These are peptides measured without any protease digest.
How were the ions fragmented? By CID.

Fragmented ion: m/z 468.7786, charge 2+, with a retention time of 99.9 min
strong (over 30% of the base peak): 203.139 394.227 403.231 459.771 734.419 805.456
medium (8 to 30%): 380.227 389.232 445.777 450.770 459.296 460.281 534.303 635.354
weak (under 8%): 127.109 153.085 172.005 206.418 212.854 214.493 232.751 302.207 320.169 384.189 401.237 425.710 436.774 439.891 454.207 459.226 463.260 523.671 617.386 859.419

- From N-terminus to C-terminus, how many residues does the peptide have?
  8 residues in total.

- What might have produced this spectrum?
  YRTLTVAL
Confidence in the match: 99%
Close rivals: -

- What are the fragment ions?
  203.139 [y2 +AL]; 302.207 [y3 +V]; 617.386 [y6 +TLT]; 320.169 [b2 +YR]; 534.303 [b4 +TL]; 635.354 [b5 +T]; 734.419 [b6 +V]; 805.456 [b7 +A]; 403.231 [b7^2]; 394.227 [b7-H2O^2]; 459.771 [precursor-H2O^2]

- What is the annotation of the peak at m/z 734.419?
  Peak at m/z 734.419, assigned b6: the first 6 residues (YRTLTV), charge 1+.

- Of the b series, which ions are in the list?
  b2, b4, b5, b6 and b7.

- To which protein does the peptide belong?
  Intercellular adhesion molecule 2 (ICAM2, P13598), residues 6 to 13.

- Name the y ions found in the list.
  y2, y3 and y6.